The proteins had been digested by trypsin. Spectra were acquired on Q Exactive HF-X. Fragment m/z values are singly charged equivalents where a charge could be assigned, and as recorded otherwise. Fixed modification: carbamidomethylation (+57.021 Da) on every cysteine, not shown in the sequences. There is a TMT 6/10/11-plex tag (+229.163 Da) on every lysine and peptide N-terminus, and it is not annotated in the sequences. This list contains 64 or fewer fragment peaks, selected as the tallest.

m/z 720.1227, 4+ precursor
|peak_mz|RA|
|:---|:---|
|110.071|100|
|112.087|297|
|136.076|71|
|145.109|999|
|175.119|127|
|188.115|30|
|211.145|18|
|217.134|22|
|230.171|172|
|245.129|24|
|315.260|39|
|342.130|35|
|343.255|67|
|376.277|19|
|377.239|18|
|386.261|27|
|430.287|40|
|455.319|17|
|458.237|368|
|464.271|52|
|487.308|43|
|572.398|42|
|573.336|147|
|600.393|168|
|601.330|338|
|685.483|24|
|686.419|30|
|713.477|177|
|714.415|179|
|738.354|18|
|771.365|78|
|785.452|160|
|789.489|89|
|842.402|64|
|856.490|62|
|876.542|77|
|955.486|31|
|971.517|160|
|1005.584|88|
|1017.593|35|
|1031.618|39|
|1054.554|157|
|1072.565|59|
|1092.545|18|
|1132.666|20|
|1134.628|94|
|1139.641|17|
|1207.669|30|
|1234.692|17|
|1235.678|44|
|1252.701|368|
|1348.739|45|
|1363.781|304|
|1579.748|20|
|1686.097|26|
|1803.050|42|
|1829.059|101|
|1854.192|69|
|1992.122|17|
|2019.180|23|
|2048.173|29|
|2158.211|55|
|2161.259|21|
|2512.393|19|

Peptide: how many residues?
Residue count: 26.

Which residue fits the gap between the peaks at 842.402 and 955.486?
It works out to 113.084, which fits leucine or isoleucine (L/I) (residue mass 113.084).

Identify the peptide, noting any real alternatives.
FSHLAADTIINGGATSHLAPTDPADR
Reliability: 99%
Lower-ranked matches: none in contention

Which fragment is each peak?
110.071,imm. H
112.087,imm. R-NH3
175.119,y1
230.171,whole tag
377.239,b1
458.237,y4
464.271,b2
573.336,a3
601.330,b3
686.419,a4
714.415,b4
771.365,y7
785.452,b5
842.402,y8
856.490,b6
955.486,y9
971.517,b7
1054.554,b8-H2O
1072.565,b8
1092.545,y10
1579.748,y16

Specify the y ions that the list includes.
y1, y4, y7, y8, y9, y10 and y16.

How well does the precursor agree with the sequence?
Theory gives m/z 720.1228; the error is then -0.1 ppm.

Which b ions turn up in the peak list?
b1, b2, b3, b4, b5, b6, b7 and b8.